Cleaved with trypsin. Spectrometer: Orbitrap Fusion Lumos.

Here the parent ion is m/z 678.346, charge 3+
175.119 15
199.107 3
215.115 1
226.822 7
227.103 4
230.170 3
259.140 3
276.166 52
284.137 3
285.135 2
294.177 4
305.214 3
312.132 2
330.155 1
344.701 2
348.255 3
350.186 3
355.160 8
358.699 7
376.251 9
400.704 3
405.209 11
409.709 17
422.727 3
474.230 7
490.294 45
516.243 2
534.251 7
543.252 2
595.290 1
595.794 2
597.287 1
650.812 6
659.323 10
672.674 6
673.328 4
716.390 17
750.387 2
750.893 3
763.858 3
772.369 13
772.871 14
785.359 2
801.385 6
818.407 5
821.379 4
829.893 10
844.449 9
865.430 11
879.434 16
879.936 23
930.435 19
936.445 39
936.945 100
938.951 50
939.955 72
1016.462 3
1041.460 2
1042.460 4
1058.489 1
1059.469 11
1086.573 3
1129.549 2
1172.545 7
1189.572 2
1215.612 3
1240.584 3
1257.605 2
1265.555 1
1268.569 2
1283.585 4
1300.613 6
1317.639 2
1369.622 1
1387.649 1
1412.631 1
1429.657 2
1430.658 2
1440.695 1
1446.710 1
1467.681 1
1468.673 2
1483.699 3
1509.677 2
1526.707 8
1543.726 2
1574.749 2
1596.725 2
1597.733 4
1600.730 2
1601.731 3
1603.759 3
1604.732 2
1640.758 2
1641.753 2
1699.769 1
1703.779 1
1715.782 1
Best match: [+304.2071]-ANPEQLEEQREETR 0.99
Calculated monoisotopic mass: 2032.0146 Da
Explained intensity: 51%
Bond coverage: 10 of 13
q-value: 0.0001
Order not fixed by the main ion series: P3-E4, L6-E7, Q9-R10
Assigned peaks: [(175.119, "y1+"), (276.166, "y2+"), (405.209, "y3+"), (534.251, "y4+"), (818.407, "y6+"), (409.709, "y6++"), (474.230, "y7++"), (1189.572, "y9+"), (595.290, "y9++"), (1317.639, "y10+"), (659.323, "y10++"), (1543.726, "y12+"), (772.369, "y12++"), (376.251, "b1+"), (490.294, "b2+"), (716.390, "b4+"), (844.449, "b5+"), (1086.573, "b7+"), (1215.612, "b8+"), (750.387, "b10++"), (879.434, "b12++"), (259.140, "y2-NH3+"), (516.243, "y4-H2O+"), (673.328, "y5-NH3+"), (801.385, "y6-NH3+"), (400.704, "y6-H2O++"), (930.435, "y7-NH3+"), (1058.489, "y8-H2O+"), (1059.469, "y8-NH3+"), (1172.545, "y9-NH3+"), (1300.613, "y10-NH3+"), (650.812, "y10-NH3++"), (1429.657, "y11-NH3+"), (1526.707, "y12-NH3+"), (763.858, "y12-NH3++"), (1640.758, "y13-NH3+"), (348.255, "a1+"), (672.674, "precursor-NH3+++"), (199.107, "internal PE-CO"), (227.103, "internal PE"), (355.160, "internal PEQ"), (543.252, "internal EEQR"), (597.287, "internal PEQLE"), (305.214, "intact tag"), (750.893, "b10++ isotope"), (772.871, "y12++ isotope"), (879.936, "b12++ isotope"), (1430.658, "y11-NH3+ isotope"), (1641.753, "y13-NH3+ isotope")]